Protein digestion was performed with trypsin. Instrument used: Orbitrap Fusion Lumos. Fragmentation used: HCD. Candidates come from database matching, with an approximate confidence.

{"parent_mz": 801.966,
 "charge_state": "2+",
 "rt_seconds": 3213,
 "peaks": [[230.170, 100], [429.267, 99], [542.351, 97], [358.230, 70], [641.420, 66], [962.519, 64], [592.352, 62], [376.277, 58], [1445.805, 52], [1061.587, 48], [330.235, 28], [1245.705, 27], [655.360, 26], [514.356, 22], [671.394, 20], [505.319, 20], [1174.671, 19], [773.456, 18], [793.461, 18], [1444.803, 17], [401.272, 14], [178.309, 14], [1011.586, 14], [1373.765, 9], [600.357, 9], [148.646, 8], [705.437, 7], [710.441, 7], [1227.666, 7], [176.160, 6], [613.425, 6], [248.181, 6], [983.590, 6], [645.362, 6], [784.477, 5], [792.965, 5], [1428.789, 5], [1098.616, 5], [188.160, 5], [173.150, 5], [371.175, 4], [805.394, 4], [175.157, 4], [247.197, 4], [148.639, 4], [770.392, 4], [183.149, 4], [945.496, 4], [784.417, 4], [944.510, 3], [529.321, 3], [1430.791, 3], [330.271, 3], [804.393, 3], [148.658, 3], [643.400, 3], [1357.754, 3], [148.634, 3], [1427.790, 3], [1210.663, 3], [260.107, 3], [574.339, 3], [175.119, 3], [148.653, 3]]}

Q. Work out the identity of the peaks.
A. 230.170: whole tag | 429.267: b_2 | 542.351: b_3 | 358.230: b_1 | 641.420: b_4 | 962.519: y_6 | 592.352: y_3 | 376.277: y_1 | 1061.587: y_7 | 330.235: a_1 | 1245.705: y_9 | 514.356: a_3 | 505.319: y_2 | 1174.671: y_8 | 793.461: precursor-NH3++ | 401.272: a_2 | 1011.586: b_7 | 705.437: y_4 | 1227.666: b_9 | 613.425: a_4 | 983.590: a_7 | 784.477: y_5-H2O | 792.965: precursor-H2O++ | 1098.616: b_8 | 371.175: C(+57.02)PI internal | 945.496: y_6-NH3 | 784.417: b_5-NH3 | 944.510: y_6-H2O | 260.107: VC(+57.02) internal | 574.339: y_3-H2O

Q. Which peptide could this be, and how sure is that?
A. {"(+229.16)-QAIVC(+57.02)PISEK(+229.16)": "very strong"}